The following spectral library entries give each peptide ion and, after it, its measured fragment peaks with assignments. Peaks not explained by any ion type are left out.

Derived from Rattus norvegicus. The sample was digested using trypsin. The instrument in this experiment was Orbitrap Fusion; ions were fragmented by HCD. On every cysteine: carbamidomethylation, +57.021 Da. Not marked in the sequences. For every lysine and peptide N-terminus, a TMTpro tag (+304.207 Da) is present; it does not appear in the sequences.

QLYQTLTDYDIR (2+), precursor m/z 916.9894
136.076	38	imm(Y)
158.092	31	y1-NH3
175.119	242	y1
271.176	67	y2-NH3
288.203	999	y2
305.214	80	cleaved tag
405.278	46	a1
433.273	247	b1
518.362	38	a2
546.357	125	b2
566.293	198	y4
681.425	29	a3
709.420	86	b3
837.478	64	b4
895.453	23	y7
920.515	20	b5-H2O
938.525	43	b5
996.500	42	y8
1267.684	30	b8
1287.620	46	y10
1400.703	45	y11
1545.776	26	b10
How sure: 99%

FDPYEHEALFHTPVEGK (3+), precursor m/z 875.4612
239.114	165	int HT
267.109	100	int EH
285.135	100	int FH
305.214	135	cleaved tag
451.320	174	y1
452.283	96	b1
508.341	324	y2
527.225	63	int PYEH
527.305	77	y7-H2O(2+)
547.267	286	b6(2+)
567.310	999	b2
611.789	623	b7(2+)
637.384	286	y3
647.307	736	b8(2+)
656.267	76	int PYEHE
703.849	318	b9(2+)
727.305	148	int PYEHEA
736.452	62	y4
777.383	68	b10(2+)
777.885	83	b10(2+) iso1
827.426	123	b4
833.505	786	y5
934.553	184	y6
956.468	334	b5
1071.609	65	y7
1222.571	86	b7
How sure: 99%